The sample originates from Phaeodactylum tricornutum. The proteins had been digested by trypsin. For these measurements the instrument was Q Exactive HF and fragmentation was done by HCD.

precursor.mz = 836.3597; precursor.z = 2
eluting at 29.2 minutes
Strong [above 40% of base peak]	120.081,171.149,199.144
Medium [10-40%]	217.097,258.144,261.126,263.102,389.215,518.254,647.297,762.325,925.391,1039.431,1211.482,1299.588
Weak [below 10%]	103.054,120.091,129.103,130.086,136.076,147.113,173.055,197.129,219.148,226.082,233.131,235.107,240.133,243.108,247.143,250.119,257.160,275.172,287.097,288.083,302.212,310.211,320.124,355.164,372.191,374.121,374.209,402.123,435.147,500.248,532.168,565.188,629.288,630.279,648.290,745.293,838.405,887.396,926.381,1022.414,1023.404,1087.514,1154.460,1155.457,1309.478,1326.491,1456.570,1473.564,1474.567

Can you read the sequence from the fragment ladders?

The precursor ion at m/z 836.3597 carries charge 2+, so its neutral mass is 1670.705 Da.

The y-ion series, read from the C-terminus, with a start of 19.018 (water plus a proton):
y1 147.113: +128.095 = K
y2 275.172: +128.059 = Q
y3 389.215: +114.043 = N
y5 647.297: +258.082 = possibly E + E
y6 762.325: +115.028 = D
y7 925.391: +163.066 = Y
y8 1039.431: +114.040 = N
y10 1211.482: +172.051 = possibly D + G
y11 1326.491: +115.009 = possibly D
y12 1473.564: +147.073 = F
Taking the last y ion from MH+ leaves 198.15 = possibly V + V

The b series goes from the N-terminus, and its starting value is a proton (1.007):
b2 199.144: +198.137 = possibly V + V
b ion 518.254: +319.110 = a gap of unknown composition
b ion 1154.460: +636.206 = a gap of unknown composition

Between the cleavages of b 518.254 and y 1211.482, by the precursor mass: 57.02 = G
Between the cleavages of b 518.254 and y 1039.431, by the precursor mass: 115.03 = D
Between the cleavages of b 1154.460 and y 647.297, by the precursor mass: 129.04 = E
Between the cleavages of b 1154.460 and y 389.215, by the precursor mass: 129.04 = E

The steps fix {198.137}F{115.009}GDNYDEENQK, where a mass stands for residues that they leave open.

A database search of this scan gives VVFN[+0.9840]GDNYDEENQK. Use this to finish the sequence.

- VV: calculated 198.137, observed 198.137
- N[+0.9840]: calculated 115.027, observed 115.009
Total: 1670.706 Da calculated, 1670.705 Da from the precursor.

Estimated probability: 0.99
Fragment matches: a2 at 171.149; imm(F) at 120.081; b2 at 199.144; y6 at 762.325; y3 at 389.215; y5 at 647.297; y10 at 1211.482; b5 at 518.254; int(FN[+0.9840]) at 263.102; y2-NH3 at 258.144; y8 at 1039.431; y7 at 925.391; y11 at 1326.491; int(FN[+0.9840]-CO) at 235.107; int(VF-CO) at 219.148; b5-H2O at 500.248; int(FN[+0.9840]GD) at 435.147; y12 M+1 at 1474.567; y3-NH3 at 372.191; y2 at 275.172; y1-H2O at 129.103; int(NQ) at 243.108; y5-H2O at 629.288; y1 at 147.113; y12 at 1473.564; imm(Y) at 136.076; y2-H2O at 257.160; int(FN[+0.9840]G) at 320.124; y5-NH3 at 630.279; int(GDN) at 287.097; int(N[+0.9840]G) at 173.055; y1-NH3 at 130.086; y11-NH3 at 1309.478; y6-NH3 at 745.293; int(N[+0.9840]GDN) at 402.123; int(N[+0.9840]GD) at 288.083; y8-NH3 at 1022.414; int(DEE) at 374.121; int(VF) at 247.143; b10 at 1154.460